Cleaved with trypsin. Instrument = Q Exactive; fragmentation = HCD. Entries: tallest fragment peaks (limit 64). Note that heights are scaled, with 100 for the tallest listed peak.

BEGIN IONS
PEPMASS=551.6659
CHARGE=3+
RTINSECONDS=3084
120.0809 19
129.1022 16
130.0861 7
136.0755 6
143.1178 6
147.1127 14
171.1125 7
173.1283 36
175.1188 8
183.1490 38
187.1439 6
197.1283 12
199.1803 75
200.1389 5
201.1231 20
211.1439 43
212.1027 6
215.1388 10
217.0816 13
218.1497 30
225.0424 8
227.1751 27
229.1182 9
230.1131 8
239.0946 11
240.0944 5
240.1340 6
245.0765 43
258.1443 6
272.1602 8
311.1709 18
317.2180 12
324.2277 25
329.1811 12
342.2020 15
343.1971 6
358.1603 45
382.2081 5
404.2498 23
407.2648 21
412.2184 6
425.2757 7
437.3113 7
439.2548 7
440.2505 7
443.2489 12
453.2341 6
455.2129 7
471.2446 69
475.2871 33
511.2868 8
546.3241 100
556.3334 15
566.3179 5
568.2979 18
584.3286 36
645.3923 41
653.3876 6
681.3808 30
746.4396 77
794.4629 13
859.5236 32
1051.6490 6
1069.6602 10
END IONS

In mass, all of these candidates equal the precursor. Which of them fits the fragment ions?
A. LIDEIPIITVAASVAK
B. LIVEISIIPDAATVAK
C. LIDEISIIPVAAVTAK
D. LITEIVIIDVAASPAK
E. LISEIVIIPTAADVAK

Answer: A

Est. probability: 99%
Fragment annotation: {"129.10": "y1-H2O", "130.09": "y1-NH3", "143.12": "int. VA-CO", "147.11": "y1", "171.11": "int. VA", "183.15": "int. IP-CO", "187.14": "int. IT-CO", "197.13": "int. IT-H2O", "199.18": "a2", "200.14": "y2-H2O", "201.12": "y2-NH3", "211.14": "int. IP", "212.10": "int. AAS-H2O", "215.14": "int. IT", "217.08": "int. DE-CO", "218.15": "y2", "227.18": "b2", "229.12": "int. ID", "230.11": "int. AAS", "240.13": "int. ASV-H2O", "245.08": "int. DE", "258.14": "int. ASV", "272.16": "int. TVA", "317.22": "y3", "324.23": "int. IPI", "329.18": "int. VAAS", "342.20": "b3", "343.20": "int. TVAA", "358.16": "int. IDE", "404.25": "y4", "425.28": "int. PIIT", "437.31": "int. IPII", "443.25": "a4", "453.23": "b4-H2O", "455.21": "int. DEIP", "471.24": "b4", "475.29": "y5", "546.32": "y6", "556.33": "a5", "566.32": "b5-H2O", "584.33": "b5", "645.39": "y7", "653.39": "a6", "681.38": "b6", "746.44": "y8", "794.46": "b7", "859.52": "y9", "1051.65": "y11-H2O", "1069.66": "y11"}